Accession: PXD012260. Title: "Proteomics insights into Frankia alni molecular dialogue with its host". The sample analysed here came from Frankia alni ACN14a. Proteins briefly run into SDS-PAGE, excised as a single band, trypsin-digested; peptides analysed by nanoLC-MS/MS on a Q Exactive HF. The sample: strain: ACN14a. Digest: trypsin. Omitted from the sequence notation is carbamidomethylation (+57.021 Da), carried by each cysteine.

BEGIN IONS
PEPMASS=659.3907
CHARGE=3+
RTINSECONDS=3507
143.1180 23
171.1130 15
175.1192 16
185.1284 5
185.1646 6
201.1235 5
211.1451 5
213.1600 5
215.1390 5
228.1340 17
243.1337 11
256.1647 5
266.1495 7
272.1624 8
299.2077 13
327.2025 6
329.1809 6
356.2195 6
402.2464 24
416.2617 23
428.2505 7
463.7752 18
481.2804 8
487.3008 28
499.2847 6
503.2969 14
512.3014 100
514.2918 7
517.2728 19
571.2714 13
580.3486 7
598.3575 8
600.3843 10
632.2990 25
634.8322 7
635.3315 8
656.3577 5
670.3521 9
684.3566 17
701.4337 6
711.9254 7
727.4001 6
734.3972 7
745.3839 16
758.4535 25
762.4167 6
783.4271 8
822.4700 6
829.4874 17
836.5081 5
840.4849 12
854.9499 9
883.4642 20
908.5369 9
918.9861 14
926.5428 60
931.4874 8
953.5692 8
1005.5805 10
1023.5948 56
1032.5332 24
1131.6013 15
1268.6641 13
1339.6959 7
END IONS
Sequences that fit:
#1 GLGVTAVIELPPAGTLAGIAR, 99%
PTMs: none | Molecular formula: C89H154N24O26 | Bond coverage: 16 of 20 | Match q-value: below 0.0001 | Taxon: Frankia alni | Residues the ladder does not order: G1-L2, I8-E9, G18-A20
Ions assigned: 175.12 [y1] | 416.26 [y4] | 487.30 [y5] | 600.38 [y6] | 701.43 [y7] | 758.45 [y8] | 829.49 [y9] | 926.54 [y10] | 463.78 [y10 2+] | 1023.59 [y11] | 512.30 [y11 2+] | 171.11 [b2] | 228.13 [b3] | 327.20 [b4] | 428.25 [b5] | 499.28 [b6] | 598.36 [b7] | 840.48 [b9] | 953.57 [b10] | 908.54 [y10-H2O] | 1005.58 [y11-H2O] | 503.30 [y11-H2O 2+] | 481.28 [b6-H2O] | 580.35 [b7-H2O] | 822.47 [b9-H2O] | 143.12 [a2] | 299.21 [a4] | 185.13 [LA internal] | 185.16 [VI-CO internal] | 201.12 [VT internal] | 211.15 [LP internal] | 213.16 [VI internal] | 215.14 [TL internal] | 243.13 [IE internal] | 266.15 [PPA internal] | 272.16 [VTA internal] | 329.18 [GVTA internal] | 356.22 [IEL internal]